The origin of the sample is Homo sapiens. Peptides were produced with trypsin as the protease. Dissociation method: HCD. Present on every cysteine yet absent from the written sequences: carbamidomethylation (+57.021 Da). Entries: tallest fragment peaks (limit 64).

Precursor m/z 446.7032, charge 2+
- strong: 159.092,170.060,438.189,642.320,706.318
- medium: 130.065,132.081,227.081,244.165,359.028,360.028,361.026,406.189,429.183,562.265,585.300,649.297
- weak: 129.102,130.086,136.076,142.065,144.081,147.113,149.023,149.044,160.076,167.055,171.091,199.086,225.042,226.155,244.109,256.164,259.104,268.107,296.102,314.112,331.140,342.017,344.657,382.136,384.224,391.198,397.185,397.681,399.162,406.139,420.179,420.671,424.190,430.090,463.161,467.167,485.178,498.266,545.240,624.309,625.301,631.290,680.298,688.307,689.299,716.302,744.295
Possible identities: {"WGSNGM(ox)PK": "99%"}
Modified residues: oxidation on M6
Chemical formula: C38H57N11O12S
Calculated mass: 891.3909 Da
Explained intensity: 53%
Backbone bonds with an ion: 6 of 7
Source protein: Dedicator of cytokinesis protein 5 (DOCK5, Q9H7D0)
Residues: 262-269
Organism: Homo sapiens
Order not fixed by the main ion series: N4-G5
Fragment matches: y1 (147.113); y2 (244.165); y3 (391.198); y5 (562.265); y6 (649.297); y7 (706.318); b2 (244.109); b3 (331.140); y1-H2O (129.102); y1-NH3 (130.086); y2-H2O (226.155); y4-CH4SO (384.224); y5-CH4SO (498.266); y5-NH3 (545.240); y6-CH4SO (585.300); y6-H2O (631.290); y7-CH4SO (642.320); y7-H2O (688.307); y7-NH3 (689.299); y7-H2O 2+ (344.657); b5-NH3 (485.178); precursor-NH3 2+ (438.189); int(GSN) (259.104); int(SNGM(ox)) (406.139); W immonium (159.092)